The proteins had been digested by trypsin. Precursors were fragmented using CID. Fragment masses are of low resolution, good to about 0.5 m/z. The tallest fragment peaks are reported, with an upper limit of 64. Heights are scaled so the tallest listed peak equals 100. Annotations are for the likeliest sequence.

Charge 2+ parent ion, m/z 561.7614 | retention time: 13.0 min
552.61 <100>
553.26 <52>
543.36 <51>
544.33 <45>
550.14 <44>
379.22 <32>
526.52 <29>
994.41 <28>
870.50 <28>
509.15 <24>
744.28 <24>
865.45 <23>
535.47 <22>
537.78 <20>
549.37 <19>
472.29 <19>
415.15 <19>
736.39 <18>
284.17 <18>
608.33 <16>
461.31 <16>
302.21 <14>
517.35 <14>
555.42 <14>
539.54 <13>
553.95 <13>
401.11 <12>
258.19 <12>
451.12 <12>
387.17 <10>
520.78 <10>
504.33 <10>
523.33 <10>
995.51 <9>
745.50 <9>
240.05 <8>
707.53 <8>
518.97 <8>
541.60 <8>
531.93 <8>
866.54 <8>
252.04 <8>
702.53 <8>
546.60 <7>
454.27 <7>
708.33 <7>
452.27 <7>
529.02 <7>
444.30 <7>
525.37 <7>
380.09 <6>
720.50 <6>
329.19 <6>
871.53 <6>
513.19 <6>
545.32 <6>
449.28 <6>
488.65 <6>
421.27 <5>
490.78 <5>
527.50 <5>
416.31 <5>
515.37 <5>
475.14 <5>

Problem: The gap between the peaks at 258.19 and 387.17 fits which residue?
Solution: The observed gap, 128.98, agrees with the residue mass of glutamate (E), 129.04.

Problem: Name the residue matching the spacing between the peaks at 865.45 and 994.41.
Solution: The peaks are 128.96 apart, matching glutamate (E) with residue mass 129.04.

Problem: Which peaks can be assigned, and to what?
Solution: 379.22 (y3 +FGR), 608.33 (y6 +GGD), 736.39 (y8 +GA), 865.45 (y9 +E), 994.41 (y10 +E), 258.19 (b2 +KE), 387.17 (b3 +E), 444.30 (b4 +G), 515.37 (b5 +A), 744.28 (b8 +GGD), 552.61 (precursor-H2O^2), 380.09 (y3+i), 866.54 (y9+i), 995.51 (y10+i)

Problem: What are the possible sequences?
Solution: KEEGAGGDFGR (99%)

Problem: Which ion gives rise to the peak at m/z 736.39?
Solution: The m/z 736.39 peak is y8, meaning the last 8 residues (GAGGDFGR), charge 1+.

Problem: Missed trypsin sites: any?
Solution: The count is 1, after K1.

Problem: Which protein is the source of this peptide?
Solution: Cell envelope-related transcriptional attenuator (NWMN_2211, A0A0H3KIE3), residues 209 to 219.

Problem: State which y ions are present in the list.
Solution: y3, y6, y8, y9 and y10.